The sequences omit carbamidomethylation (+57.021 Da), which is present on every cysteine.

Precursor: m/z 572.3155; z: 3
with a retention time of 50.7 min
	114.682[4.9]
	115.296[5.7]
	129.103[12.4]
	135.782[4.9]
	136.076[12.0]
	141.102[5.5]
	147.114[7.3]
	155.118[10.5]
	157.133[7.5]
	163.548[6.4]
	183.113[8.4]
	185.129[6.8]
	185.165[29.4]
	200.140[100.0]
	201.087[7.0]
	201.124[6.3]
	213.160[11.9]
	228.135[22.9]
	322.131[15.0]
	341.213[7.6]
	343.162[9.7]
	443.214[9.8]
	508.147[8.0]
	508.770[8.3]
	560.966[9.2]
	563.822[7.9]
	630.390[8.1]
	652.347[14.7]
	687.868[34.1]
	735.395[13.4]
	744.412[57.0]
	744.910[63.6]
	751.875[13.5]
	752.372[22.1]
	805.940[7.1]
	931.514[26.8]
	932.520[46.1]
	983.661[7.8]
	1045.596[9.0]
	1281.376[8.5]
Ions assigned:
ion	m/z
a2	200.140
y13++ isotope	744.910
y13++	744.412
y8	932.520
y12++	687.868
b2	228.135
y11++	652.347
y13-H2O++	735.395
y1-H2O	129.103
internal LAEE	443.214
y9	1045.596
internal LS-H2O	183.113
y5	630.390
b3	341.213
internal LA-CO	157.133
y1	147.114
internal AE	201.087
internal LA	185.129
internal LS	201.124
Likeliest peptide: NILAEELSTNKNQLK (99%)
Modified residues: none
Elemental formula: C73H127N21O26
Monoisotopic mass: 1713.9261 Da
Precursor mass error: -0.8 ppm
Explained intensity: 65%
Bond coverage: 7 of 14
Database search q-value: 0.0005
Protein: Progesterone-induced-blocking factor 1 (PIBF1, Q8WXW3)
Residues whose order the peaks leave open: N1-I2, S8-N10, K11-L14

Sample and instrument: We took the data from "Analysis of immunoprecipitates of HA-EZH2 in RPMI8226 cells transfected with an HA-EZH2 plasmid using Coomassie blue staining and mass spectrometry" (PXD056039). Sample species: Homo sapiens. Recorded for this sample: strain: RPMI8226; material: myeloma cell line immunoprecipitate; genotype: transfected with HA-EZH2 plasmid; treatment: anti-HA immunoprecipitation (bait HA-EZH2); extract: anti-HA immunoprecipitate, SDS-PAGE gel band, trypsin digest. Enzyme used for proteolysis: trypsin. Fragmentation by HCD; spectra measured on LTQ Orbitrap.